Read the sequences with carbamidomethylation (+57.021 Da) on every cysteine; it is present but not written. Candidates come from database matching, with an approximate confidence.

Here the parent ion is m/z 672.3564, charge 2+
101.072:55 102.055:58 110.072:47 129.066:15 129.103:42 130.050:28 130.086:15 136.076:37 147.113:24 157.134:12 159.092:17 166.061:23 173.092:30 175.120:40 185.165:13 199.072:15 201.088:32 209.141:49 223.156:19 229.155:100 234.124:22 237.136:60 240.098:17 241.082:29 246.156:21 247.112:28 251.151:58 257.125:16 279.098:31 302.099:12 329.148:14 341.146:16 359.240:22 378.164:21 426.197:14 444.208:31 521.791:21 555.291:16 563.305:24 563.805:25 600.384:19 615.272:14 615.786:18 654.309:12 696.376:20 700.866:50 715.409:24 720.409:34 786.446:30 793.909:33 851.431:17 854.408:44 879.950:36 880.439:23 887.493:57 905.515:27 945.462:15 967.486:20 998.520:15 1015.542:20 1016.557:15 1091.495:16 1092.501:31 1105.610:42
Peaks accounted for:
  175.120 y(1) +R
  246.156 y(2) +A
  359.240 y(3) +L
  600.384 y(5) +QL
  715.409 y(6) +D
  786.446 y(7) +A
  887.493 y(8) +T
  1015.542 y(9) +Q
  201.088 b(2) +AE
  329.148 b(3) +Q
  998.520 y(9)-NH3
  563.305 y(10)-H2O 2+
  563.805 y(10)-NH3 2+
  173.092 a(2)
  101.072 Imm-Q
  102.055 Imm-E
Candidate sequences:
1. AEQQTADQLLAR	0.99
Cleavages seen: 9 of 11
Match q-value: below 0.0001
Species: Mus musculus

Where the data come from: The sample was obtained from Mus musculus. Conditions of this sample: material: brain tryptic digest; dose: 100 ng peptide injected. Digestion protease: trypsin. Tandem mass spectra were obtained on Q Exactive by means of HCD fragmentation.